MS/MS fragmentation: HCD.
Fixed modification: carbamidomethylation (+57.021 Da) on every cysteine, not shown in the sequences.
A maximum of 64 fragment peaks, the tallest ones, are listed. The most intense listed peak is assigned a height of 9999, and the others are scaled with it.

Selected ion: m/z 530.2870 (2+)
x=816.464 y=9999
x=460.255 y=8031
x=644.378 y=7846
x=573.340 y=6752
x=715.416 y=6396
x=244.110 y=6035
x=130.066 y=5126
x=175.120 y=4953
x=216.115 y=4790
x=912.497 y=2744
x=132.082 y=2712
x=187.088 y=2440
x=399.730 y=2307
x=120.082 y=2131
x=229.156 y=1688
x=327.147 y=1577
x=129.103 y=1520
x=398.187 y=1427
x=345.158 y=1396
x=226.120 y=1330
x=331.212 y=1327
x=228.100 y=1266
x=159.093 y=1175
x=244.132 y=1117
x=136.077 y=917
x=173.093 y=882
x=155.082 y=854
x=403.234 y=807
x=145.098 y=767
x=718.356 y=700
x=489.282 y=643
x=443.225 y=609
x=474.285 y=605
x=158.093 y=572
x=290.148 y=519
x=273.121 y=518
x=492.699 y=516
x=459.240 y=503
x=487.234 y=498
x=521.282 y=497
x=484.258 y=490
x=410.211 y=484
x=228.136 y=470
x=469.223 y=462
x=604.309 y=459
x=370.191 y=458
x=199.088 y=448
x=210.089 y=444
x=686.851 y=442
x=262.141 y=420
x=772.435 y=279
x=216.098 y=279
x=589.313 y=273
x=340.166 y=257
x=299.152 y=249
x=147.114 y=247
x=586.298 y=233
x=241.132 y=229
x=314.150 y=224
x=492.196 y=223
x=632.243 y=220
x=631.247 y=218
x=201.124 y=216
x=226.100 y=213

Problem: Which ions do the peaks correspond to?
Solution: int. TA-CO at 145.098; int. TA-H2O at 155.082; y1-NH3 at 158.093; imm W at 159.093; int. TA at 173.093; y1 at 175.120; a2 at 216.115; b2-H2O at 226.100; int. TAA-H2O at 226.120; b2 at 244.110; int. TAA at 244.132; y2-NH3 at 273.121; y2 at 290.148; b3-H2O at 327.147; b3 at 345.158; b4-H2O at 398.187; y8-H2O++ at 399.730; y3 at 403.234; y4-NH3 at 443.225; a5 at 459.240; y4 at 460.255; b5-H2O at 469.223; b5 at 487.234; precursor-H2O++ at 521.282; y5 at 573.340; y6 at 644.378; y7 at 715.416; y8 at 816.464

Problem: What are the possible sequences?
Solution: GWTAALGLDR [99%]

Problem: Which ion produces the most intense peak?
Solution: Ion: y8. m/z: 816.464. Corresponds to the last 8 residues (TAALGLDR), charge 1+.